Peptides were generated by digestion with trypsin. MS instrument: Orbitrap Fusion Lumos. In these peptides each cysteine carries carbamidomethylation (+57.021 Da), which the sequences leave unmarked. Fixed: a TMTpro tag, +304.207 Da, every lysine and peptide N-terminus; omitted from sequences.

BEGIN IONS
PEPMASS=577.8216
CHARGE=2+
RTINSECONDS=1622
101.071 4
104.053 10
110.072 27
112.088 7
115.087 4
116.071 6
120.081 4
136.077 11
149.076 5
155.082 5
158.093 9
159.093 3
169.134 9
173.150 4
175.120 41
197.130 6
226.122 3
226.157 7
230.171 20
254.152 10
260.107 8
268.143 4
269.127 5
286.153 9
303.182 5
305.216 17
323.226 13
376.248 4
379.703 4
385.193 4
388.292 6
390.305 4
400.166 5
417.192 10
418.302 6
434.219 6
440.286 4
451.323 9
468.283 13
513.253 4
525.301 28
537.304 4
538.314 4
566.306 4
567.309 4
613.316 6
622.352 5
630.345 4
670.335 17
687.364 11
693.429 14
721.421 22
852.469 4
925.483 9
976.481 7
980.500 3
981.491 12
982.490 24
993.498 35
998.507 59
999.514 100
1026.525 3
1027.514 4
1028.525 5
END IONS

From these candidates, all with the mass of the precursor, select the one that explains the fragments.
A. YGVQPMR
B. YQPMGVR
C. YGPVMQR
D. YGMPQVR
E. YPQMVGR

YGPVMQR, candidate C. The b and y ions that match come to 6 for A, 4 for B, 11 for C, 6 for D and 4 for E.

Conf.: 0.99
Peak assignments:
mz,ion
175.120,y1
303.182,y2
434.219,y3
630.345,y5
687.364,y6
468.283,b1
525.301,b2
622.352,b3
721.421,b4
852.469,b5
980.500,b6
158.093,y1-NH3
286.153,y2-NH3
417.192,y3-NH3
613.316,y5-NH3
670.335,y6-NH3
440.286,a1
693.429,a4
254.152,int. GPV
385.193,int. GPVM
101.071,Q immonium
104.053,M immonium
112.088,R-NH3 immonium
136.077,Y immonium
305.216,whole tag